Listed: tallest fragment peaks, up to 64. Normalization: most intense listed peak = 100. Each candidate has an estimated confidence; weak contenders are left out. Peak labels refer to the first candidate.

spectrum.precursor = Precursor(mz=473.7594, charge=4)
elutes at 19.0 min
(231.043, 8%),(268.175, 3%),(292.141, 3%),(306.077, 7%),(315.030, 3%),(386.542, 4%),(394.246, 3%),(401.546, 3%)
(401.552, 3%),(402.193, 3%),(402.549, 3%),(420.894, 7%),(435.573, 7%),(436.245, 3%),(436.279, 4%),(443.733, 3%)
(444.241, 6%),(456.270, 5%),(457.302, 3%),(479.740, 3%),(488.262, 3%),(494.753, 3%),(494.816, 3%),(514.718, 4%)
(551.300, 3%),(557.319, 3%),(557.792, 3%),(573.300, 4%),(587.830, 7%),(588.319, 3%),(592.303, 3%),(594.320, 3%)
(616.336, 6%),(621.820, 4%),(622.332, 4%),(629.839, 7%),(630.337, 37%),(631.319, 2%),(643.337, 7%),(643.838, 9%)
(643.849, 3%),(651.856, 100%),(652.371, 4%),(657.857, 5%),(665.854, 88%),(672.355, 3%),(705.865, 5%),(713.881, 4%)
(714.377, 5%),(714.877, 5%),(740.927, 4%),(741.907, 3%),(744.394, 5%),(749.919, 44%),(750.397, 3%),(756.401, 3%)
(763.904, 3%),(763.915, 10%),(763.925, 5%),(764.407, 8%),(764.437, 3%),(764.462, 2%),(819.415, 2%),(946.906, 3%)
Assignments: b4+ (456.27), b7+ (819.42), b8++ (488.26), b11+++ (401.55), b12++ (630.34), b13++ (665.85), b13+++ (444.24), b14++ (714.38), b15++ (763.92), b2-NH3+ (268.18), b6-H2O+ (672.36), b10-NH3++ (557.79), b12-NH3++ (621.82), b14-NH3++ (705.87), b14++ isotope (714.88)
Call: RKGNYAERVGAGAPVYLA
Confidence: good
Elemental formula: C84H134N26O24
Cleavages seen: 8 of 17
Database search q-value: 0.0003
Organism: Mus musculus
Order not shown by the fragments: R1-N4, Y5-E7, V9-A11, Y16-A18

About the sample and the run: Sample organism: Mus musculus. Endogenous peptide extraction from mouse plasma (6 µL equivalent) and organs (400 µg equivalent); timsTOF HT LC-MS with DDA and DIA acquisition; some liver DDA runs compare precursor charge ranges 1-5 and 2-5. Sample details: material: kidney; extract: endogenous peptide extract. Digestion: none; peptides measured without protease treatment. These spectra were measured on timsTOF HT.